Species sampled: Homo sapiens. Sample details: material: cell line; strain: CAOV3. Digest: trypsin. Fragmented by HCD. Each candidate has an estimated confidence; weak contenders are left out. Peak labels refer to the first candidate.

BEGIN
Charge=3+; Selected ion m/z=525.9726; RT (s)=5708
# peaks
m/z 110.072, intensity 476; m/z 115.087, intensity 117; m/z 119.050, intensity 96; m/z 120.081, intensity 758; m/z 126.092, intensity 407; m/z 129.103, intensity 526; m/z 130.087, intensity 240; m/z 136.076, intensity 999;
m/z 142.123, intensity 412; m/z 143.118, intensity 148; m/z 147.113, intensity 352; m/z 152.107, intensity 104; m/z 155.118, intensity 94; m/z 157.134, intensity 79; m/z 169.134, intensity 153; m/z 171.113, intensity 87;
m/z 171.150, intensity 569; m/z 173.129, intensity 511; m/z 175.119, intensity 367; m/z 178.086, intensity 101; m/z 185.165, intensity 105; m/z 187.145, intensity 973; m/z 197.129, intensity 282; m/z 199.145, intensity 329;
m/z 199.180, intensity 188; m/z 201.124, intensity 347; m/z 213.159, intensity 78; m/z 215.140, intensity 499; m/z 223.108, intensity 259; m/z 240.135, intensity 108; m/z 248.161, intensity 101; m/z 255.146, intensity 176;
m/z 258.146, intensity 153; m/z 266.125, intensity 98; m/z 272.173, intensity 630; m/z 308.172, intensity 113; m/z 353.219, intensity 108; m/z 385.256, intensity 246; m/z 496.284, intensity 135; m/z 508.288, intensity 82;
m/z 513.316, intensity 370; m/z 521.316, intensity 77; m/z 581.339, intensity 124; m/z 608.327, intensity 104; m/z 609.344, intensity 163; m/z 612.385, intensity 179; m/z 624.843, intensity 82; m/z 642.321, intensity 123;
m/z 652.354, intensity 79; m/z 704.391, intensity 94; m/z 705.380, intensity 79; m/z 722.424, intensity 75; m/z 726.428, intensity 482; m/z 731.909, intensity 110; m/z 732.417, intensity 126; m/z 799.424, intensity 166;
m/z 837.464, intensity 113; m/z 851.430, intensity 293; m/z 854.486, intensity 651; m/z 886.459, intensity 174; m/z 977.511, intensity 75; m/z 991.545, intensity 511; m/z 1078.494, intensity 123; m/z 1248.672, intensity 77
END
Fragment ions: 175.119 = y1+ | 272.173 = y2+ | 385.256 = y3+ | 513.316 = y4+ | 612.385 = y5+ | 726.428 = y6+ | 854.486 = y7+ | 991.545 = y8+ | 1248.672 = y10+ | 624.843 = y10++ | 731.909 = y12++ | 215.140 = b2+ | 722.424 = b6+ | 255.146 = y2-NH3+ | 837.464 = y7-NH3+ | 197.129 = b2-H2O+ | 187.145 = a2+ | 173.129 = int LS-CO | 201.124 = int LS | 240.135 = int SK[+42.0106]-H2O | 258.146 = int SK[+42.0106] | 266.125 = int HQ | 308.172 = int K[+42.0106]H | 508.288 = int LSK[+42.0106]H | 110.072 = Imm-H | 126.092 = Imm-K(ac)-NH3 | 143.118 = Imm-K(ac) | 732.417 = y12++ isotope
Best candidate: ITLSK[+42.0106]HQNVQLPR [0.98]
Modifications: acetylation on K5
Molecular formula: C69H118N22O20
Calculated mass: 1574.8893 Da
Error: +4.2 ppm
Explained intensity: 52%
Bond coverage: 11 of 12
Protein: Polypyrimidine tract-binding protein 1 (PTBP1, P26599)
Species: Homo sapiens